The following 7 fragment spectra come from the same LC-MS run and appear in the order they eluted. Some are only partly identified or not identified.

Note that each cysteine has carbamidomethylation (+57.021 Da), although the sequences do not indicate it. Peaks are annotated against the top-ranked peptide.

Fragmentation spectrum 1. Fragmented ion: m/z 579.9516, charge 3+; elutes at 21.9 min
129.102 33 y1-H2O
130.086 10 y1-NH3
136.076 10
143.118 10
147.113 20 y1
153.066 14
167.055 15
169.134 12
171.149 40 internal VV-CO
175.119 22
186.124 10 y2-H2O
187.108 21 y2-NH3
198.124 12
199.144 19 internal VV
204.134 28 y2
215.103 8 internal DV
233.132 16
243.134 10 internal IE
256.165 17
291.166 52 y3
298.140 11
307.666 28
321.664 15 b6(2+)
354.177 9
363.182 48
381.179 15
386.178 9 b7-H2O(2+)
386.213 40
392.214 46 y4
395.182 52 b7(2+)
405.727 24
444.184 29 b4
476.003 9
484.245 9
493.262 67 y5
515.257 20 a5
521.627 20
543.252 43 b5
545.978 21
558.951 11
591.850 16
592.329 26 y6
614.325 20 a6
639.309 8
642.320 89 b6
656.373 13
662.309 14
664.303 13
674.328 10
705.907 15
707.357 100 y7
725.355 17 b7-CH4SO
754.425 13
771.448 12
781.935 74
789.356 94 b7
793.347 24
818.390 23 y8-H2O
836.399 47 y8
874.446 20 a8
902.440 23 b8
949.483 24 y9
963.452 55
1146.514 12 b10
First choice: DGDRVVM[Oxidation]IEDVTTSGK, 99%
Neutral mass: 1736.833 Da

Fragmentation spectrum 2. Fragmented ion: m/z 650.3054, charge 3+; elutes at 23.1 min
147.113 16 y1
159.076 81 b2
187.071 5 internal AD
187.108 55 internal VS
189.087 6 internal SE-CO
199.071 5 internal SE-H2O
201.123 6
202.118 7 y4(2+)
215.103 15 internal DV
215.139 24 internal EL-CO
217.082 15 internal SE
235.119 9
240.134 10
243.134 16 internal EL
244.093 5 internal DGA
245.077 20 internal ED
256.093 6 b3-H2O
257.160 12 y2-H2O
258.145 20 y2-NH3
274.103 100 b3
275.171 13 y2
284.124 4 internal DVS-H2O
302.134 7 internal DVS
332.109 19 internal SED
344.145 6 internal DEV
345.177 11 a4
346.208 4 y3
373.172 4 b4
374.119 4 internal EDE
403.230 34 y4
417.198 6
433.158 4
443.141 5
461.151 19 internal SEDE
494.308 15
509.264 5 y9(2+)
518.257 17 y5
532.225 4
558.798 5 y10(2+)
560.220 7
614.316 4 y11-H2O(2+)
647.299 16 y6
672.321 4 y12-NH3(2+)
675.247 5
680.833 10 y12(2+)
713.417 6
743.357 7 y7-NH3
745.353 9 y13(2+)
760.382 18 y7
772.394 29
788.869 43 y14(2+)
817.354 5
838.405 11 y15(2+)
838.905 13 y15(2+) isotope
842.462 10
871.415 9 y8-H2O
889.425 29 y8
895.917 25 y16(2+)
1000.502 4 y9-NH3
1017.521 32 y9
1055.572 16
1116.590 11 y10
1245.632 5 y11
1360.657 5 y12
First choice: SADVSEDEVKELEDGAQK, 99%
Protein: Ribosome-recycling factor (frr, C7GFX6)
Protein's organism: Roseburia intestinalis
Neutral mass: 1947.894 Da

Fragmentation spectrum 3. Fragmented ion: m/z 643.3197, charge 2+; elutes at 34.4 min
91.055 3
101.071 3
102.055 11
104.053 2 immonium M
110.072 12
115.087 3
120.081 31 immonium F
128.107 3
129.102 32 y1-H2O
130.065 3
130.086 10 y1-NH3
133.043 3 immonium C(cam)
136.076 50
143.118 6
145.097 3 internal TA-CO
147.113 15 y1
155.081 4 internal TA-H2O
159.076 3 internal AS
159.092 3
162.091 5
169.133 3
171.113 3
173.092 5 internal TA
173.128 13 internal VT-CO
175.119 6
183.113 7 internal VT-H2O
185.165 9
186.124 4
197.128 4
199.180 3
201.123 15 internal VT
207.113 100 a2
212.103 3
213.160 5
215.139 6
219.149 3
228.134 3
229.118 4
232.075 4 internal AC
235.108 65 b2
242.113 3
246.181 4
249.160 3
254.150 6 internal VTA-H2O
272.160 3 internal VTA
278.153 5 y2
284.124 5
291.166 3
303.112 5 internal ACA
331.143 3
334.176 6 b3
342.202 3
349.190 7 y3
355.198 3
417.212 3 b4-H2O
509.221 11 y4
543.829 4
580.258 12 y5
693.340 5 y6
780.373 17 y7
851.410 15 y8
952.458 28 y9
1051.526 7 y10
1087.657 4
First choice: SFVTASLACAMK, 99%
Neutral mass: 1284.625 Da

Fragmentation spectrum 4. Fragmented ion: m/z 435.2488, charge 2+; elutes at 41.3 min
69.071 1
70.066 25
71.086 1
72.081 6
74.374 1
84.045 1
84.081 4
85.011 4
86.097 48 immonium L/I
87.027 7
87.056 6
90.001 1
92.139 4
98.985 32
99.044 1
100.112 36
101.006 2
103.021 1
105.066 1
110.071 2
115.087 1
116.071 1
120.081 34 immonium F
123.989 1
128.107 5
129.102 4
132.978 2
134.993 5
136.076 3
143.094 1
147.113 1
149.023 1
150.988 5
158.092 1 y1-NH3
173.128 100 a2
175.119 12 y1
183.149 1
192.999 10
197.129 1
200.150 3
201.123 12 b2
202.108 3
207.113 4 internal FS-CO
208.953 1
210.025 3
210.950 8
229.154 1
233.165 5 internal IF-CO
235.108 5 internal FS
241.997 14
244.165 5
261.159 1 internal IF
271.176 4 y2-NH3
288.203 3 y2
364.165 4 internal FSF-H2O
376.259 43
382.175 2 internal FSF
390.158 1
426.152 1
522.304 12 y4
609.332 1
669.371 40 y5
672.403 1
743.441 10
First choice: SIFSFIR, 75% or something unlisted, 25%
Neutral mass: 868.483 Da

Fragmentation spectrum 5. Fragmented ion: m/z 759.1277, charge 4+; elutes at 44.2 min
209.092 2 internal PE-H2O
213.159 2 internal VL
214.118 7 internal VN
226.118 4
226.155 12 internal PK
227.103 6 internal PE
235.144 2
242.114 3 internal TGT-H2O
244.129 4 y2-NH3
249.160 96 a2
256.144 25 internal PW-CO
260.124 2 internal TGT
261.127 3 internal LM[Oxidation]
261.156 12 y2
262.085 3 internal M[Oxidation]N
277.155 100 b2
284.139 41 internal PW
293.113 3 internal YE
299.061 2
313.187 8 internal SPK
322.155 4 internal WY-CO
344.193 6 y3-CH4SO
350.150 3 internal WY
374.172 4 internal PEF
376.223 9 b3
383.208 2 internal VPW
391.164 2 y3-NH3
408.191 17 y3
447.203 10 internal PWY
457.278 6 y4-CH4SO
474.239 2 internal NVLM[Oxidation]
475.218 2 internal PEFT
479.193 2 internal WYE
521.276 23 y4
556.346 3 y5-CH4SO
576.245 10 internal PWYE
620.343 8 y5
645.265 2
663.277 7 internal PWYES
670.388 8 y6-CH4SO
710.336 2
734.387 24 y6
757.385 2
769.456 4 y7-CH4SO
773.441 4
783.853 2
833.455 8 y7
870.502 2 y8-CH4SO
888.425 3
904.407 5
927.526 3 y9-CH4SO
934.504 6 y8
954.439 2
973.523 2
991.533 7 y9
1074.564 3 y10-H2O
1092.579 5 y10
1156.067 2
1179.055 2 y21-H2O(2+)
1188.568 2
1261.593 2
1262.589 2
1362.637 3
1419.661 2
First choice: LYVPWYESPKPEFTGM[Oxidation]TGTVNVLM[Oxidation]NK, 90%
Protein: Uncharacterized protein (RIL182_01434, C7GGY8)
Protein's organism: Roseburia intestinalis
Neutral mass: 3032.482 Da

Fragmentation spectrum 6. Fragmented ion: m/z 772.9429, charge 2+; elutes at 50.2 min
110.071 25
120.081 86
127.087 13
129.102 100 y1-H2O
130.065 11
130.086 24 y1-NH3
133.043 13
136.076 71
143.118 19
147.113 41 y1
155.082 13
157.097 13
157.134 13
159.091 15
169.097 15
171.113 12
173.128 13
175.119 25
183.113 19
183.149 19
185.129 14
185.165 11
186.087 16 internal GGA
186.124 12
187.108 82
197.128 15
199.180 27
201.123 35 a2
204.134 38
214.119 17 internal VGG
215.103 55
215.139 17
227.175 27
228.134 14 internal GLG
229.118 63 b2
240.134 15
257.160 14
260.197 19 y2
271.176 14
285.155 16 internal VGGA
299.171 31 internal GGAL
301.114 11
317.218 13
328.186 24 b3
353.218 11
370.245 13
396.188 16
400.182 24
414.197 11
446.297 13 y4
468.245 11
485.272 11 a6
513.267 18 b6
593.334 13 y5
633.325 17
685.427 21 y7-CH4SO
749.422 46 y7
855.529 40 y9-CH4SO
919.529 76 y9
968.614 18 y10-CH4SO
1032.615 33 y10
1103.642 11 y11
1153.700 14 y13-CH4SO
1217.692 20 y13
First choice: LDVGGALGLGVM[Oxidation]SVIK, 99%
Protein: 33 kDa chaperonin (hslO, C7G677)
Protein's organism: Roseburia intestinalis
Neutral mass: 1543.871 Da

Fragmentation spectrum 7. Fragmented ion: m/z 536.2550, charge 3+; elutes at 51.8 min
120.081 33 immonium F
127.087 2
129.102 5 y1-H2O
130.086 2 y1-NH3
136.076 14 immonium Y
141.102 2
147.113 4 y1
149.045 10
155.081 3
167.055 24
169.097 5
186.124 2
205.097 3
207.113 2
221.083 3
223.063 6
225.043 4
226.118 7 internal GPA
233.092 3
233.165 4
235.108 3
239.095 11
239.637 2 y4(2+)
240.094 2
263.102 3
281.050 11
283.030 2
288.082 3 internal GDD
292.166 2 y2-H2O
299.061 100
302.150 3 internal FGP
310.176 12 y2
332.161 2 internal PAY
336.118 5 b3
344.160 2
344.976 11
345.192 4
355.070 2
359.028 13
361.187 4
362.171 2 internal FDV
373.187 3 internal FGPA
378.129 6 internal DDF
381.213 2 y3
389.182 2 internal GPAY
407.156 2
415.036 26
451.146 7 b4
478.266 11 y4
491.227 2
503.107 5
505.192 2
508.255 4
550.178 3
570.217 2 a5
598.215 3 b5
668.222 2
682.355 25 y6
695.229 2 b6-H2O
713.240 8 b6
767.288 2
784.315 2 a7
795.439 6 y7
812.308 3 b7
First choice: YGDDFDVLFGPAYK, 99%
Neutral mass: 1605.743 Da

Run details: Sample: Roseburia intestinalis L1-82. Experimental condition: strain: L1-82; genome: PRJNA30005; medium: YCFA with 0.5% acetylated galactoglucomannan; time: mid-exponential phase. Cleavage enzyme: trypsin. Acquired on Q Exactive with HCD.